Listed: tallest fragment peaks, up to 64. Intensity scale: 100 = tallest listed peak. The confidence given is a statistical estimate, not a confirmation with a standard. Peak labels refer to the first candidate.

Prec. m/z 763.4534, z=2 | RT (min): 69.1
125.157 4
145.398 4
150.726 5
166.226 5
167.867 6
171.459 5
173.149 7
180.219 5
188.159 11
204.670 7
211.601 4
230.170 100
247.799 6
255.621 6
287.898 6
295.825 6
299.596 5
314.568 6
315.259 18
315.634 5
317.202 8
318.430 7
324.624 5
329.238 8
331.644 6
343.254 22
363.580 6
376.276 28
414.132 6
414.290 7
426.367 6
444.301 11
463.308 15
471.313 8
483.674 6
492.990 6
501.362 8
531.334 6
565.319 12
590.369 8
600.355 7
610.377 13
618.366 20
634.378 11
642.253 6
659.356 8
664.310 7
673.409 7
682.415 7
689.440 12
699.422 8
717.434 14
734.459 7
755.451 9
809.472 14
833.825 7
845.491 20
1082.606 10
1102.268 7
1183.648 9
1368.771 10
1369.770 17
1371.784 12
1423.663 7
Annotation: 376.28 (y(1)), 463.31 (y(2)), 610.38 (y(3)), 809.47 (y(5)), 1082.61 (y(8)), 1183.65 (y(9)), 343.25 (b(1)), 444.30 (b(2)), 531.33 (b(3)), 618.37 (b(4)), 717.43 (b(5)), 845.49 (b(6)), 600.36 (b(4)-H2O), 699.42 (b(5)-H2O), 315.26 (a(1)), 590.37 (a(4)), 689.44 (a(5)), 230.17 (intact tag)
Best hit: [+229.1629]-LTSSVQAFSK[+229.1629]
Reliability: confident
PTMs: a TMT 6/10/11-plex tag on the N-terminus and a TMT 6/10/11-plex tag on K10
Elemental formula: C63[13C]8H118N14[15N]2O20
Theoretical neutral mass: 1524.8917 Da
Explained intensity: 51%
Bonds covered: 9 of 9
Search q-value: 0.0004
From protein: Alpha-catulin (CTNNAL1, Q9UBT7)
Location: 637-646
Observed mass: 1524.892 Da

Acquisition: The study's record names Homo sapiens and Bos taurus. Experimental condition: strain: HEK293T; material: cells. Protein cleavage by trypsin. Spectra from Orbitrap Fusion Lumos, fragmentation method HCD.